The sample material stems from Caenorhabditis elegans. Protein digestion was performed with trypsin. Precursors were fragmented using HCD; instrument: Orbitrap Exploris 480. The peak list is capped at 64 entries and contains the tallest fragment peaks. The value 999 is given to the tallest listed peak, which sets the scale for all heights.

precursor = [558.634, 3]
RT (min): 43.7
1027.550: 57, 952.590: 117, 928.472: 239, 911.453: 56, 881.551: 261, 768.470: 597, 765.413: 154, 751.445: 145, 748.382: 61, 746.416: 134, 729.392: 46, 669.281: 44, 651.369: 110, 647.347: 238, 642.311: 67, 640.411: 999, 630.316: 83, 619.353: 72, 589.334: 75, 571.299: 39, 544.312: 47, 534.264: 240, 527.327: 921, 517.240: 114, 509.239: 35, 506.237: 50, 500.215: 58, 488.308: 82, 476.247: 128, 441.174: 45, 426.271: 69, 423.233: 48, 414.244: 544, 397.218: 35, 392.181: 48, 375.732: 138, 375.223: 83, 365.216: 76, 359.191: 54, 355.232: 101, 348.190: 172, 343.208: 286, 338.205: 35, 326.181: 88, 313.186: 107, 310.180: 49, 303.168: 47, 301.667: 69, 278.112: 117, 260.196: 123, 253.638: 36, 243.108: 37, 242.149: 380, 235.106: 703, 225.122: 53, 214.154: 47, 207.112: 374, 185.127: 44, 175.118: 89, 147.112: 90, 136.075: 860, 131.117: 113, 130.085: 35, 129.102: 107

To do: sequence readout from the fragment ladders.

Neutral precursor mass: 1672.880 Da, from m/z 558.634 at charge 3+.

y series | from C-terminus | start H2O + H+ (19.018):
y1 147.112: +128.094 = K
y2 260.196: +113.084 = L/I
y3 375.223: +115.027 = D
y4 488.308: +113.085 = L/I
y5 651.369: +163.061 = Y
y6 765.413: +114.044 = N
y7 928.472: +163.059 = Y
y8 1027.550: +99.078 = V
Taking the last y ion from MH+ leaves 646.34 = an unread stretch

The b-ion series, read from the N-terminus, with a start of 1.007 (one proton):
b ion 534.264: +533.257 = an unread stretch
b ion 647.347: +113.083 = L/I
b ion 746.416: +99.069 = V

Combined: <533.257>LVYNYLDLK. These steps give only the mass of each gap. Any L could be I.

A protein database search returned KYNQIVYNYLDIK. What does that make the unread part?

KYNQ accounts for the 533.257 gap (calc. 533.260).
Its calculated mass is 1672.882 Da, and the precursor gives 1672.880.

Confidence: confident, 99%
Peak identities:
- 147.112: y1
- 260.196: y2
- 375.223: y3
- 488.308: y4
- 651.369: y5
- 765.413: y6
- 928.472: y7
- 1027.550: y8
- 534.264: b4
- 647.347: b5
- 746.416: b6
- 129.102: y1-18
- 130.085: y1-17
- 748.382: y6-17
- 911.453: y7-17
- 517.240: b4-17
- 630.316: b5-17
- 729.392: b6-17
- 619.353: a5
- 392.181: internal-YLD
- 441.174: internal-YNY
- 136.075: imm(Y)